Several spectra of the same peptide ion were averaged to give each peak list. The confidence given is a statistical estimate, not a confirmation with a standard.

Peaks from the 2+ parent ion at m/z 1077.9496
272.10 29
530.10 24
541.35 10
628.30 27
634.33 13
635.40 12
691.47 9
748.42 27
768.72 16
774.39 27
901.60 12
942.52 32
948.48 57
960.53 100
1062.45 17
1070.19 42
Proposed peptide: QQYN[+0.9840]GEEDQNGGSNATTGGAR
Confidence: 35%
Other candidates: QQYNGEEDQN[+0.9840]GGSNATTGGAR - 10%; Q[+0.9840]QYNGEEDQNGGSNATTGGAR - 5%; QQ[+0.9840]YNGEEDQNGGSNATTGGAR - 5%
These differ only in where the modification sits.
Peak identities, assuming the first:
948.48: y11
1062.45: y12

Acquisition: Taxonomy: Zea mays. For these spectra the fragmentation method was HCD. Fragment masses are of low resolution, good to about 0.5 m/z.